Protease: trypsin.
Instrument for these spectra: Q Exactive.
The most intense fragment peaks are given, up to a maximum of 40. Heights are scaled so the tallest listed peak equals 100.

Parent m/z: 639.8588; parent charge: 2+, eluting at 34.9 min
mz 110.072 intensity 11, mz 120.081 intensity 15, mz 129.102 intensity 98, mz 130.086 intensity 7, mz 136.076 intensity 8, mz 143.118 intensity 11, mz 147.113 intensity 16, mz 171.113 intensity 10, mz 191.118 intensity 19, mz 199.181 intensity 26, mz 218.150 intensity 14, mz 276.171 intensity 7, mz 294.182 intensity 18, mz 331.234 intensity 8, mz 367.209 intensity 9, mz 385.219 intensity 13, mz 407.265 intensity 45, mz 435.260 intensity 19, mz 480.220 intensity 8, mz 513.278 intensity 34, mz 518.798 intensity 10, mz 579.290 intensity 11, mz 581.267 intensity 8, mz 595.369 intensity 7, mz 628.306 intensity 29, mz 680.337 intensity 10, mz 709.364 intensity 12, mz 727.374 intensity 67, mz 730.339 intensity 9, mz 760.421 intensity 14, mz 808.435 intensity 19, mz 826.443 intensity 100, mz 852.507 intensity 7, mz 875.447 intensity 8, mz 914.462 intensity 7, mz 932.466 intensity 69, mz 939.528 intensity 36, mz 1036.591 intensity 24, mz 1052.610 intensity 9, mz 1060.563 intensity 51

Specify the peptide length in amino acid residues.
It has 12 residues.

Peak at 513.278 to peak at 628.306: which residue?
Gap of 115.028 observed, consistent with residue mass 115.027 for aspartate (D).

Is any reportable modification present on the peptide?
No modification to report.

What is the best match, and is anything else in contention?
EPLIVVDGAHTK
Confidence: 99%

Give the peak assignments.
immonium H at 110.072 | y1-H2O at 129.102 | y1-NH3 at 130.086 | y1 at 147.113 | y3-H2O at 367.209 | y3 at 385.219 | b4-H2O at 435.260 | y5 at 513.278 | y6 at 628.306 | y7-H2O at 709.364 | y7 at 727.374 | y8-H2O at 808.435 | y8 at 826.443 | y9 at 939.528 | y10 at 1052.610

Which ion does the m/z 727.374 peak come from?
m/z 727.374 is assigned as y7, that is, the last 7 residues (VDGAHTK), charge 1+.